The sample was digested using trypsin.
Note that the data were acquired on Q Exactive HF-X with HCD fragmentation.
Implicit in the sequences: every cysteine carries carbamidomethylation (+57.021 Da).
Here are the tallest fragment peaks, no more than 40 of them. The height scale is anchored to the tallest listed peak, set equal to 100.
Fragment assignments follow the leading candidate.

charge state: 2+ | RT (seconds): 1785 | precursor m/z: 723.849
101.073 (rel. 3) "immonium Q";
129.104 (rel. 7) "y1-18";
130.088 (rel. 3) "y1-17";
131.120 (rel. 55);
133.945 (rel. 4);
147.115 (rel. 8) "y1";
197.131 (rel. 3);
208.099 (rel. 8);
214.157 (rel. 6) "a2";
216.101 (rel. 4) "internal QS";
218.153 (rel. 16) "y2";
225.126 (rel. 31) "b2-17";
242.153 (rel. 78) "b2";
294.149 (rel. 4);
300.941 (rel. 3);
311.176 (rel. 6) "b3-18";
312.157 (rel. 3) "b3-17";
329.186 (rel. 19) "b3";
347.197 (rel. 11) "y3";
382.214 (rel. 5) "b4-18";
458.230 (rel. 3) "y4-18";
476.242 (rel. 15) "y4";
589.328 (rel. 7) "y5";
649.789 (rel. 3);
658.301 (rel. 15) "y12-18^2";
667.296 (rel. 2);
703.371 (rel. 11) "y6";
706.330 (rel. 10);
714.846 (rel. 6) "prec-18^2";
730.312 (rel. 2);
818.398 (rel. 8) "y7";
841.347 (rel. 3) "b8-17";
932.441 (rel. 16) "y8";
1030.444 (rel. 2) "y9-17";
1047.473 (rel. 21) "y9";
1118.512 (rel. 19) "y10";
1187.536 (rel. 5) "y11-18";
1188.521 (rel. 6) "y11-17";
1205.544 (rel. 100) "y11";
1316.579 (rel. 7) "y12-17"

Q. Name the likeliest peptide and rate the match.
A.
  LQSADNDNLEEAK, 0.99

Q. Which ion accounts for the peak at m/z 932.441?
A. The signal at m/z 932.441 corresponds to y8, namely the last 8 residues (NDNLEEAK), charge 1+.